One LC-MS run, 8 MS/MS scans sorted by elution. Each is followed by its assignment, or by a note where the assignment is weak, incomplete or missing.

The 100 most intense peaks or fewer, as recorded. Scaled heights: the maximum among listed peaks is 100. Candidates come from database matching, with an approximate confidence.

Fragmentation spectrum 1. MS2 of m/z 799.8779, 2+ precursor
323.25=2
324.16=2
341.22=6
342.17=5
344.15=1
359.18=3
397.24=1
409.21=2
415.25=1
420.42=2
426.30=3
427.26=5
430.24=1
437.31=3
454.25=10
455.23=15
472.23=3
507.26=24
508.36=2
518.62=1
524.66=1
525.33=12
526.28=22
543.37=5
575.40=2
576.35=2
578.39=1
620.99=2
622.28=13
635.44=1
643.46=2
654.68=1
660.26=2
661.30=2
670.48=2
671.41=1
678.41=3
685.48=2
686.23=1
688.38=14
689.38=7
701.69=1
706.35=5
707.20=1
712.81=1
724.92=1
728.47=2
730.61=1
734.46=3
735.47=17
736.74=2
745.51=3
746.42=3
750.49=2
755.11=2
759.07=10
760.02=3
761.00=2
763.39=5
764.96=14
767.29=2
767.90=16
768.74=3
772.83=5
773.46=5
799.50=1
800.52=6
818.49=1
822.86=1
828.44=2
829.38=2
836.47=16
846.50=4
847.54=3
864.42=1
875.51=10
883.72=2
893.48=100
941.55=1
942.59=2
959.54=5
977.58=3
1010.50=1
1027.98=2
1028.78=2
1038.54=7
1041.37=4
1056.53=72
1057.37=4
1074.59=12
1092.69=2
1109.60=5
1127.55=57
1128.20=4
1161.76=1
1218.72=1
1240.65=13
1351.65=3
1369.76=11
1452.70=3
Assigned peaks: 893.48 = y9; 1056.53 = y10; 1127.55 = y11; 507.26 = y5; 526.28 = b5-NH3; 735.47 = y7; 836.47 = y8; 455.23 = b4-NH3; 688.38 = b6-H2O; 622.28 = y6; 1240.65 = y12; 525.33 = b5-H2O; 1074.59 = b10-H2O; 1369.76 = y13; 454.25 = b4-H2O; 875.51 = y9-H2O; 1038.54 = y10-H2O; 341.22 = b3-H2O; 706.35 = b6; 1109.60 = y11-H2O; 959.54 = b9-H2O; 763.39 = b7; 543.37 = b5; 846.50 = b8-H2O; 1057.37 = y10 M+1; 746.42 = b7-NH3; 359.18 = b3; 472.23 = b4; 678.41 = a6; 977.58 = b9; 745.51 = b7-H2O; 508.36 = y5 M+1; 1092.69 = b10; 620.99 = y12++; 707.20 = b6 M+1
Best hit: QTEIAYGTLDSGS[Formyl]TK
Confidence: 0.60
Other candidates: QTEIAYGTLDSGST[Formyl]K (0.15); QTEIAYGTLDS[Formyl]GSTK (0.10)
The site of the modification is ambiguous.

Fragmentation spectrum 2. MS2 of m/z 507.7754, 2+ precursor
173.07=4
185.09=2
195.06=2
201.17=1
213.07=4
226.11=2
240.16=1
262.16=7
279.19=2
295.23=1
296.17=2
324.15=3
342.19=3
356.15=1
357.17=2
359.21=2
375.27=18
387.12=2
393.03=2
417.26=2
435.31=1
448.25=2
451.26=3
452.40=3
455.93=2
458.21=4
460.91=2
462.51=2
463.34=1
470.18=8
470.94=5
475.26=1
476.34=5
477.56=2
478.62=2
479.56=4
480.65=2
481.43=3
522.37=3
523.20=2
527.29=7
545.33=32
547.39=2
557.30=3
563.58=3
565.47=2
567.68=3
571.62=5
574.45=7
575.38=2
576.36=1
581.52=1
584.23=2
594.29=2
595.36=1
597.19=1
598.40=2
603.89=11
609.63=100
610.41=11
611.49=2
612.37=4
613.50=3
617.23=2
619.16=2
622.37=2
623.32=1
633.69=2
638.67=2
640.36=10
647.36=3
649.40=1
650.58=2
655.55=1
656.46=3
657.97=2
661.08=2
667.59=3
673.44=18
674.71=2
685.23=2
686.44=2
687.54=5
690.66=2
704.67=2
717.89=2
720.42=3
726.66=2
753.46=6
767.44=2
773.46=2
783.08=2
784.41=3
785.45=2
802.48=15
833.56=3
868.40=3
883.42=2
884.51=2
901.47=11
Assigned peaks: 545.33 = y5; 375.27 = y3; 640.36 = b7; 470.18 = b5; 527.29 = b6; 262.16 = y2; 753.46 = b8; 612.37 = a7; 868.40 = b9
Best hit: [Formyl]-EAVAAGLLDK
Confidence: 0.85
Mods: formylation on the N-terminus | Explained intensity: 21%

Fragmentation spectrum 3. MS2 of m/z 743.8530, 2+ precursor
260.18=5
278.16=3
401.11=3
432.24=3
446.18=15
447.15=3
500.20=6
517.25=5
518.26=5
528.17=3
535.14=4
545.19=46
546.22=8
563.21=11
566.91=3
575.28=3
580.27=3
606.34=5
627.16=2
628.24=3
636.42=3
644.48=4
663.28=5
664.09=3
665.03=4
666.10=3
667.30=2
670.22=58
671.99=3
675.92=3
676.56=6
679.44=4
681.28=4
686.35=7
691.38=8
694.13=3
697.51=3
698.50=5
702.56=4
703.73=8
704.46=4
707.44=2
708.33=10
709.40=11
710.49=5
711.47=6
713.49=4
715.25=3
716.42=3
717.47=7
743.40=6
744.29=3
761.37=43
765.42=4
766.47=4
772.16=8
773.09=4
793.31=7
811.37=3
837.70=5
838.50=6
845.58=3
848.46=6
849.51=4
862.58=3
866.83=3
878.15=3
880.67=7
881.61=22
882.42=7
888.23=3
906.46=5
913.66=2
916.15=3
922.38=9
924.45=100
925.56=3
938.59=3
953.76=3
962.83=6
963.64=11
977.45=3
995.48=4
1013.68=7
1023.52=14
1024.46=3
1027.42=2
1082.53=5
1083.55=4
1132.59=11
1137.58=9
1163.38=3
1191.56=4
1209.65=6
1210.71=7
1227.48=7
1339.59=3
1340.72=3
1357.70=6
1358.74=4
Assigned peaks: 924.45 = y8; 670.22 = y12-H2O++; 545.19 = b5-H2O; 761.37 = y7; 446.18 = b4-H2O; 1023.52 = y9; 563.21 = b5; 709.40 = b6-NH3; 708.33 = b6-H2O; 1137.58 = y10; 1227.48 = b11; 686.35 = y6-H2O; 1357.70 = y12; 710.49 = b6-NH3 M+1; 260.18 = y2; 906.46 = y8-H2O; 995.48 = b9-H2O; 1358.74 = y12 M+1; 535.14 = a5; 1024.46 = y9 M+1; 925.56 = y8 M+1; 1339.59 = y12-H2O; 1340.72 = y12-H2O M+1
Best hit: EGYNVYGTES[Formyl]VKI
Confidence: 0.55
Other candidates: EGYNVYGT[Formyl]ESVKI (0.30)
The site of the modification is ambiguous.

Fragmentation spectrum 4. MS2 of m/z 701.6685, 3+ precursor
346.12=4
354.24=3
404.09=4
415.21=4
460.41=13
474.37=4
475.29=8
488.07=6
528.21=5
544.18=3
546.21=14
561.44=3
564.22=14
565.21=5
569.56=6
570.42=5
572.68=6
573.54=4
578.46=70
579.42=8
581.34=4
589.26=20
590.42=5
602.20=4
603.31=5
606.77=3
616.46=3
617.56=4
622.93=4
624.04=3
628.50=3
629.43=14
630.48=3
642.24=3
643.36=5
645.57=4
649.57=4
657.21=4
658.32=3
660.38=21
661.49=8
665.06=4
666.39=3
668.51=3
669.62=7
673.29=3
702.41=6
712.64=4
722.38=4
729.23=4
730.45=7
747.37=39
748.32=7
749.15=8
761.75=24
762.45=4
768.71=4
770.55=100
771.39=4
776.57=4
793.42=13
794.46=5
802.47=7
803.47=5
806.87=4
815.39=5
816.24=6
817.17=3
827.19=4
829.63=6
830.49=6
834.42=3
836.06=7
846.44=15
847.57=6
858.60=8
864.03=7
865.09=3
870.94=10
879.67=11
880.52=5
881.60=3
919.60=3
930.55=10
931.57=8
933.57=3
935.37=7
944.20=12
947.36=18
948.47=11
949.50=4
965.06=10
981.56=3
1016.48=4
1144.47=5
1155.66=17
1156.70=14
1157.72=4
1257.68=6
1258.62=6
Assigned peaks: 770.55 = y17++; 747.37 = y7; 660.38 = y6; 589.26 = y5; 846.44 = y8; 546.21 = b5-H2O; 629.43 = b14++; 564.22 = b5; 944.20 = y20++; 879.67 = y19++; 870.94 = y19-NH3++ or y19-H2O++; 965.06 = b21++; 661.49 = y6 M+1; 475.29 = y4; 748.32 = y7 M+1; 847.57 = y8 M+1; 1257.68 = b14; 590.42 = y5 M+1; 565.21 = b5 M+1; 1144.47 = b13; 346.12 = b3; 415.21 = b4-H2O
Best hit: SEESMPGGGLAAGLVSANSNVR
Confidence: 0.90
Mods: none | Explained intensity: 40% | Protein match: Ral GTPase-activating protein subunit alpha-1 (Ralgapa1, Q6GYP7)

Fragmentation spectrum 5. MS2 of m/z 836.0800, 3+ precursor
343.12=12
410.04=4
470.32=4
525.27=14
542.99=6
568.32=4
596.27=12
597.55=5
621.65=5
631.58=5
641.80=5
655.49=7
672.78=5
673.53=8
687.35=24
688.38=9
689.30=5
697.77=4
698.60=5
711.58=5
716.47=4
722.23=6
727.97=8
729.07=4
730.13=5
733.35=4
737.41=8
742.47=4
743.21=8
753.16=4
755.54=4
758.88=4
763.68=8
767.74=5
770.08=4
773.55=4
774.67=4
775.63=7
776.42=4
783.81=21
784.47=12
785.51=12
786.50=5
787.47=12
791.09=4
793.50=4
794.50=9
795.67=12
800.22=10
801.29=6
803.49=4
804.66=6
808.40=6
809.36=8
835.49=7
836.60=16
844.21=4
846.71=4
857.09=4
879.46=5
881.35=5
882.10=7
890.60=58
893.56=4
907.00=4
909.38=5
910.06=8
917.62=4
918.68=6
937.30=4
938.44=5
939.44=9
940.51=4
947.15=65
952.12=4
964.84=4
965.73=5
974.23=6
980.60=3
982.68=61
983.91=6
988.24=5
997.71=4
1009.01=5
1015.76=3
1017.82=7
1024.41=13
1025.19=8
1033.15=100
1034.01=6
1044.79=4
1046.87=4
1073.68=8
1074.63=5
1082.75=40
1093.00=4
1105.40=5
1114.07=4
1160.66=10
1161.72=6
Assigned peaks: 1033.15 = y18++; 947.15 = y16++; 982.68 = y17++; 890.60 = y15++; 1082.75 = y19++; 783.81 = y13++; 525.27 = b4-H2O; 343.12 = b2; 596.27 = b5-H2O; 939.44 = y7; 794.50 = y6-NH3; 1073.68 = y19-H2O++; 568.32 = y4
Best hit: [Formyl]-WQVTAINVGNINNDKKDETYR
Confidence: 0.80

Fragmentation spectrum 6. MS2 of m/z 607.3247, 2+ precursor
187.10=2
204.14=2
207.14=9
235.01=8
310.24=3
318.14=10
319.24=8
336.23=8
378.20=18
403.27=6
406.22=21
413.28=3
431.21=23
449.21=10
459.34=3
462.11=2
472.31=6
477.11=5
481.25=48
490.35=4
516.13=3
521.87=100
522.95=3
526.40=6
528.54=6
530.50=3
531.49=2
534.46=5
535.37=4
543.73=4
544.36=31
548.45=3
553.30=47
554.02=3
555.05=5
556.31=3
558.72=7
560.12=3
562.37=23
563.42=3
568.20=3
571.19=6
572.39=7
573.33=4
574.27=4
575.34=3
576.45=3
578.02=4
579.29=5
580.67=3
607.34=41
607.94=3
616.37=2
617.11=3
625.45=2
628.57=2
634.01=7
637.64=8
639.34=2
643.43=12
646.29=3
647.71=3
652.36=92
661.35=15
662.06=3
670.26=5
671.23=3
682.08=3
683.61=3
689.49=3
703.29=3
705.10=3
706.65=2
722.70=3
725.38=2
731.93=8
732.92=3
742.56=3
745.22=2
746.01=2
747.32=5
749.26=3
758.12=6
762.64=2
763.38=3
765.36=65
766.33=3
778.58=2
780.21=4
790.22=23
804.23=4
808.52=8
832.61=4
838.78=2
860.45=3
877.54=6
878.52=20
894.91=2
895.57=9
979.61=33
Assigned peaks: 652.36 = y6; 765.36 = y7; 553.30 = y5; 979.61 = y9; 544.36 = b5-H2O; 431.21 = b4-H2O; 562.37 = b5; 406.22 = y4; 878.52 = y8; 661.35 = b6; 643.43 = b6-H2O; 318.14 = b3-H2O; 449.21 = b4; 895.57 = b8; 207.14 = a2; 808.52 = b7; 336.23 = b3; 877.54 = b8-H2O; 563.42 = b5 M+1; 766.33 = y7 M+1; 187.10 = y2-NH3; 204.14 = y2
Best hit: SFTLIVFSN[Deamidated]GK
Confidence: 0.98
Mods: deamidation on N9 | Explained intensity: 47%

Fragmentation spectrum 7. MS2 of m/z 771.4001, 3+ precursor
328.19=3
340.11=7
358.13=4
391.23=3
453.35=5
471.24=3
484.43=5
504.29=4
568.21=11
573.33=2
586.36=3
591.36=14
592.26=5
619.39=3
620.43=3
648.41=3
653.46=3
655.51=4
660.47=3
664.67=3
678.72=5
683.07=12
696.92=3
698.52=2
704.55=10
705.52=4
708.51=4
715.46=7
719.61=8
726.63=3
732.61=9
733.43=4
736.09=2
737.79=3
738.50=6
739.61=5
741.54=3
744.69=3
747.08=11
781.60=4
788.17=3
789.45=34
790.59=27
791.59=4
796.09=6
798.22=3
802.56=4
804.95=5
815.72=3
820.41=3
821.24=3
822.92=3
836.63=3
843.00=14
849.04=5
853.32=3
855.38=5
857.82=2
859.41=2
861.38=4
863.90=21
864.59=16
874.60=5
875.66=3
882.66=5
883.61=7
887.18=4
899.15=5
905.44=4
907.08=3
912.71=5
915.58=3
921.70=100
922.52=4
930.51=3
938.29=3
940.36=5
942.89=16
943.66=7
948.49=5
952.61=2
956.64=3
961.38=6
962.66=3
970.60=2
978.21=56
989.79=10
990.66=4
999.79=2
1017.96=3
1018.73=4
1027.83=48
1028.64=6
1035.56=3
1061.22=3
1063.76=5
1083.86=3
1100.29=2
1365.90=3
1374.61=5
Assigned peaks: 921.70 = y16++; 978.21 = y17++; 1027.83 = y18++; 863.90 = y15++; 591.36 = y5; 683.07 = y12++; 568.21 = b5-H2O; 747.08 = y13++; 704.55 = y6; 989.79 = y9; 874.60 = y8; 948.49 = b8; 592.26 = y5 M+1; 705.52 = y6 M+1; 990.66 = y9 M+1; 586.36 = b5; 391.23 = y3; 820.41 = b7; 875.66 = y8 M+1; 471.24 = b4
Best hit: EEVIDFSKPFMS[Formyl]LGISIMIK
Confidence: 0.80

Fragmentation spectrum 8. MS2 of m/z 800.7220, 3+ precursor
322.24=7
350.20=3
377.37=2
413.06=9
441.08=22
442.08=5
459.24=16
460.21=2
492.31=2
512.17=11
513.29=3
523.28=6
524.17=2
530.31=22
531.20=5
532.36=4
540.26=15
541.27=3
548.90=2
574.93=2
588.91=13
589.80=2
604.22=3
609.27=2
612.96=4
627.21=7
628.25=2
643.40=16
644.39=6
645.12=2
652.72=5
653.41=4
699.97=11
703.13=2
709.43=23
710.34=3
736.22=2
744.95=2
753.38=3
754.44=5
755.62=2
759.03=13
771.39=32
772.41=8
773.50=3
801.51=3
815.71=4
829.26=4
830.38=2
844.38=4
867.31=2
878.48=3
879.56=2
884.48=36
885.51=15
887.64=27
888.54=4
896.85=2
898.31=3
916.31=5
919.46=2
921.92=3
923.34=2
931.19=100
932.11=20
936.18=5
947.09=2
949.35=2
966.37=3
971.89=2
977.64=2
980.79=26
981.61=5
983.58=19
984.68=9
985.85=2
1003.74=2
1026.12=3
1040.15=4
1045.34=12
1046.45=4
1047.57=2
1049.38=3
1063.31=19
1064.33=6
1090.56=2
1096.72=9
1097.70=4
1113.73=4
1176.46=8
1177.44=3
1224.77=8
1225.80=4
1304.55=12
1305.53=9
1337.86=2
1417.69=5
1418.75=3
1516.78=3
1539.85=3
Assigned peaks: 931.19 = y16++; 884.48 = y7; 771.39 = y6; 887.64 = y15++; 980.79 = y17++; 709.43 = b12++; 441.08 = b3; 530.31 = y4; 983.58 = y8; 1063.31 = b9; 643.40 = y5; 459.24 = y3; 885.51 = y7 M+1; 540.26 = b4; 759.03 = b13++; 588.91 = b10++; 1304.55 = b11; 1045.34 = b9-H2O; 699.97 = y18+++; 512.17 = a4; 1096.72 = y9; 1305.53 = b11 M+1; 413.06 = a3; 984.68 = y8 M+1; 1176.46 = b10; 1224.77 = y10; 772.41 = y6 M+1; 627.21 = b5; 644.39 = y5 M+1; 1064.33 = b9 M+1; 652.72 = b11++; 936.18 = b16++; 1417.69 = b12; 916.31 = b8; 754.44 = y6-NH3; 531.20 = y4 M+1; 442.08 = b3 M+1; 1097.70 = y9 M+1; 1113.73 = b19++; 1225.80 = y10 M+1; 612.96 = y10++; 1046.45 = b9-H2O M+1; 829.26 = b7; 898.31 = b8-H2O; 1516.78 = b13; 1177.44 = b10 M+1; 878.48 = y15-H2O++; 541.27 = b4 M+1; 1418.75 = b12 M+1; 628.25 = b5 M+1; 830.38 = b7 M+1; 460.21 = y3 M+1; 755.62 = y6-NH3 M+1
Best hit: C[Pyro-carbamidomethyl]C[Carbamidomethyl]HVSSDSFIQLVLQLAHFR
Confidence: 0.90
Mods: cyclised carbamidomethylation on C1 and carbamidomethylation on C2 | Explained intensity: 81% | Protein match: Palmitoyl thioesterase CPT1C (Cpt1c, Q8BGD5)

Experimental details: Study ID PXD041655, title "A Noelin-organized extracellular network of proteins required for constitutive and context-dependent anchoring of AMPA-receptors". Species listed for the study: Mus musculus and Rattus norvegicus. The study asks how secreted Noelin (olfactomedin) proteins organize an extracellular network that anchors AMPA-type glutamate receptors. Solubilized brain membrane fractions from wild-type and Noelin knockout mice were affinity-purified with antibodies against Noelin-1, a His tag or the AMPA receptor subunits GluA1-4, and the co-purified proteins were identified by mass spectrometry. The digestion used trypsin. Peptides were fragmented with CID. Fragment m/z values are accurate only to about 0.5.